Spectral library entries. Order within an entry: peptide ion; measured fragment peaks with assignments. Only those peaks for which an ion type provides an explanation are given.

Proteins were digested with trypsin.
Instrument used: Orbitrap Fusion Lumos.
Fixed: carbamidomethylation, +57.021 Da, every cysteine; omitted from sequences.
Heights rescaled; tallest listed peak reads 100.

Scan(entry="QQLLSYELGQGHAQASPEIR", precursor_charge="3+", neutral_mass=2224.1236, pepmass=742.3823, MZ=[101.071, 110.071, 136.075, 175.119, 223.108, 239.113, 240.097, 243.134, 251.102, 257.124, 271.175, 288.202, 293.114, 352.199, 353.181, 370.207, 380.144, 466.268, 493.231, 514.298, 601.328, 672.366, 783.398, 800.425, 844.415, 871.463, 871.922, 1008.521, 1065.542, 1175.582, 1193.590, 1250.622, 1336.658, 1363.707, 1475.720, 1492.747, 1655.810, 1724.831, 1837.910, 1855.929, 1968.994], I=[10, 17, 10, 53, 14, 32, 50, 16, 17, 30, 13, 54, 9, 17, 64, 12, 20, 10, 11, 35, 32, 47, 7, 58, 17, 61, 51, 57, 77, 13, 12, 100, 11, 55, 13, 35, 45, 23, 12, 37, 24], label=["a1", "H immonium", "Y immonium", "y1", "int SY-CO", "b2-H2O", "b2-NH3", "int EL", "int SY", "b2", "y2-NH3", "y2", "int YE", "b3-H2O", "b3-NH3", "b3", "int SYE", "b4-NH3", "int LSYE", "y4", "y5", "y6", "y7-NH3", "y7", "b7-H2O", "y8", "y16++", "y9", "y10", "y11-H2O", "y11", "y12", "b12-H2O", "y13", "y14-NH3", "y14", "y15", "y16-H2O", "y17-H2O", "y17", "y18"])
How sure: 99%

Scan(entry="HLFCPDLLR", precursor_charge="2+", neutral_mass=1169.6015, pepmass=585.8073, MZ=[110.071, 120.081, 175.119, 223.155, 251.150, 326.169, 380.208, 398.218, 401.287, 558.247, 596.341, 613.366, 770.324, 773.396, 903.442, 920.465, 1033.547, 1170.610], I=[49, 3, 11, 47, 43, 3, 14, 4, 18, 3, 4, 15, 3, 22, 3, 100, 41, 24], label=["H immonium", "F immonium", "y1", "a2", "b2", "int PDL", "b3-H2O", "b3", "y3", "b4", "y5-NH3", "y5", "b6", "y6", "y7-NH3", "y7", "y8", "prec"])
How sure: 99%

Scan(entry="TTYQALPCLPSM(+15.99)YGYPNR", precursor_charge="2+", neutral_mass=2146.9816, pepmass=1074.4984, MZ=[101.070, 136.075, 175.119, 185.092, 203.103, 313.186, 318.146, 348.153, 363.165, 369.189, 371.174, 375.167, 386.214, 393.177, 458.205, 464.212, 476.219, 494.221, 547.247, 565.260, 606.301, 660.338, 678.347, 769.358, 1036.480, 1100.480, 1213.572, 1315.635, 1406.647, 1470.646, 1519.727, 1590.763], I=[2, 12, 2, 4, 3, 3, 1, 6, 11, 3, 5, 2, 10, 5, 1, 2, 2, 3, 5, 8, 4, 2, 1, 4, 24, 13, 1, 3, 100, 32, 9, 3], label=["Q immonium", "Y immonium", "y1", "b2-H2O", "b2", "int QAL", "int GYP", "b3-H2O", "int YQA", "y3-NH3", "int LPC", "int YPN", "y3", "int TYQ", "int CLPS", "int TYQA", "b4-H2O", "b4", "b5-H2O", "b5", "y5", "b6-H2O", "b6", "y6", "y9-CH4SO", "y9", "y10", "b12-CH4SO", "y12-CH4SO", "y12", "y13-CH4SO", "y14-CH4SO"])
How sure: 99%

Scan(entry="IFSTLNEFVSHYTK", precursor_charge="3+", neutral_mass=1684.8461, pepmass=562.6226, MZ=[110.071, 116.070, 120.081, 129.102, 130.086, 147.113, 161.092, 171.076, 187.144, 189.086, 207.113, 215.138, 217.097, 225.098, 228.133, 233.164, 235.107, 244.092, 248.160, 261.159, 329.180, 357.176, 388.160, 391.161, 411.223, 431.231, 487.226, 496.744, 548.282, 617.301, 635.313, 734.381, 881.449, 992.484, 1010.491, 1106.532, 1107.510, 1124.535, 1237.618, 1321.642, 1338.664, 1408.678, 1425.700, 1555.746, 1572.765], I=[4, 4, 100, 7, 7, 11, 9, 7, 13, 15, 6, 6, 5, 7, 10, 93, 5, 13, 15, 26, 6, 8, 11, 7, 25, 5, 8, 5, 22, 7, 70, 51, 75, 12, 42, 5, 4, 80, 48, 5, 9, 11, 25, 5, 12], label=["H immonium", "y2-NH3++", "F immonium", "y1-H2O", "y1-NH3", "y1", "int ST-CO", "int ST-H2O", "int TL-CO", "int ST", "int FS-CO", "int TL", "int FS-H2O", "int SH", "int LN", "a2", "int FS", "int NE", "y2", "b2", "int TLN", "int LNE", "int SHY", "int NEF", "y3", "b4-H2O", "int VSHY", "y8-H2O++", "y4", "y5-H2O", "y5", "y6", "y7", "y8-H2O", "y8", "y9-H2O", "y9-NH3", "y9", "y10", "y11-NH3", "y11", "y12-NH3", "y12", "y13-NH3", "y13"])
How sure: 99%

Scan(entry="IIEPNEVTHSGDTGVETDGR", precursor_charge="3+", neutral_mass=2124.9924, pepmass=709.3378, MZ=[110.071, 199.180, 212.102, 216.098, 226.082, 227.175, 232.140, 243.133, 244.093, 323.134, 341.145, 343.161, 356.219, 440.214, 448.214, 541.261, 577.257, 676.326, 678.320, 816.389, 1006.442, 1075.464, 1093.474, 1212.522, 1230.532, 1331.579, 1541.677, 1559.696, 1673.730, 1752.772, 1770.786, 1881.818, 1899.831], I=[5, 77, 8, 5, 5, 33, 32, 5, 26, 9, 18, 16, 4, 10, 12, 4, 20, 5, 6, 5, 16, 4, 45, 7, 40, 42, 8, 11, 16, 19, 100, 49, 17], label=["H immonium", "a2", "int PN", "y4-NH3++", "int NE-H2O", "b2", "y2", "int IE", "int NE", "int EPN-H2O", "int EPN", "int NEV", "b3", "int PNEV", "y4", "int PNEVT", "y5", "y6", "int PNEVTH", "y8-H2O", "y10", "y11-H2O", "y11", "y12-H2O", "y12", "y13", "y15-H2O", "y15", "y16", "y17-H2O", "y17", "y18-H2O", "y18"])
How sure: 99%

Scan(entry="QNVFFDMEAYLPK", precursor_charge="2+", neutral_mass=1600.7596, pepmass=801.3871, MZ=[101.070, 120.081, 129.102, 130.086, 136.075, 147.113, 226.082, 226.154, 244.165, 325.150, 357.250, 472.220, 520.317, 720.389, 851.425, 993.399, 1064.440, 1227.502], I=[15, 79, 24, 7, 20, 28, 31, 16, 100, 16, 22, 7, 10, 8, 9, 7, 15, 9], label=["a1", "F immonium", "y1-H2O", "y1-NH3", "Y immonium", "y1", "b2-NH3", "y2-H2O", "y2", "b3-NH3", "y3", "b4-NH3", "y4", "y6", "y7", "b8-H2O", "b9-H2O", "b10-H2O"])
How sure: 99%